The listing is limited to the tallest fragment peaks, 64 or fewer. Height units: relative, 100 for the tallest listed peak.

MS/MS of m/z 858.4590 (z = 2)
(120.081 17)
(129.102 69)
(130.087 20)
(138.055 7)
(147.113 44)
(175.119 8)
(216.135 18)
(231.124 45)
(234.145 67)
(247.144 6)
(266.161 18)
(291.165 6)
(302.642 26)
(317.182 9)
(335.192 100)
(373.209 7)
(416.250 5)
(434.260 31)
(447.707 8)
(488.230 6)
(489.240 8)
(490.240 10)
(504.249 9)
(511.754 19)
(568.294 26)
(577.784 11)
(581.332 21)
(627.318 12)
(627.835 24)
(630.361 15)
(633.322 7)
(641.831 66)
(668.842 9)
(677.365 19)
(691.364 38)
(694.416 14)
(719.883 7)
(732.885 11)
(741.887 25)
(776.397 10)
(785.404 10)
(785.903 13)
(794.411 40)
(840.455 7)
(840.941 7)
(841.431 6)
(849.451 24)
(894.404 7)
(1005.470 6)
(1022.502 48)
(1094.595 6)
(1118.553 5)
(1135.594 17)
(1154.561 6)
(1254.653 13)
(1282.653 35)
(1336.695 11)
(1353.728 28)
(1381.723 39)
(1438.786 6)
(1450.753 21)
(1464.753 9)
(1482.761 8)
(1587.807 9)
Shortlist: {"KHNLEREDIFVTSK": "very high"}
PTMs: none
Precursor error: +1.9 ppm
Intensity explained: 77%
Backbone bonds with an ion: 9 of 13
Species: Echinococcus multilocularis
Measured neutral mass: 1714.903 Da
Identified fragments:
(120.081 17) imm. F
(129.102 69) y_1-H2O
(130.087 20) y_1-NH3
(138.055 7) ?
(147.113 44) y_1
(175.119 8) ?
(216.135 18) y_2-H2O
(231.124 45) ?
(234.145 67) y_2
(247.144 6) int(FV)
(266.161 18) b_2
(291.165 6) ?
(302.642 26) ?
(317.182 9) y_3-H2O
(335.192 100) y_3
(373.209 7) ?
(416.250 5) y_4-H2O
(434.260 31) y_4
(447.707 8) ?
(488.230 6) ?
(489.240 8) ?
(490.240 10) ?
(504.249 9) ?
(511.754 19) b_8²⁺
(568.294 26) b_9²⁺
(577.784 11) ?
(581.332 21) y_5
(627.318 12) ?
(627.835 24) ?
(630.361 15) ?
(633.322 7) b_10-NH3²⁺
(641.831 66) b_10²⁺
(668.842 9) ?
(677.365 19) ?
(691.364 38) b_11²⁺
(694.416 14) y_6
(719.883 7) ?
(732.885 11) b_12-H2O²⁺
(741.887 25) b_12²⁺
(776.397 10) b_13-H2O²⁺
(785.404 10) b_13²⁺
(785.903 13) y_13-NH3²⁺
(794.411 40) y_13²⁺
(840.455 7) ?
(840.941 7) ?
(841.431 6) ?
(849.451 24) prec-H2O²⁺
(894.404 7) ?
(1005.470 6) b_8-NH3
(1022.502 48) b_8
(1094.595 6) y_9
(1118.553 5) b_9-NH3
(1135.594 17) b_9
(1154.561 6) ?
(1254.653 13) a_10
(1282.653 35) b_10
(1336.695 11) ?
(1353.728 28) a_11
(1381.723 39) b_11
(1438.786 6) ?
(1450.753 21) y_12
(1464.753 9) b_12-H2O
(1482.761 8) b_12
(1587.807 9) y_13

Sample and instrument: The sample analysed here came from Echinococcus multilocularis. Sample details: material: metacestode vesicle tissue; method: nanoLC C18, Q Exactive, data-dependent label-free. Digest: trypsin. Acquired with HCD fragmentation.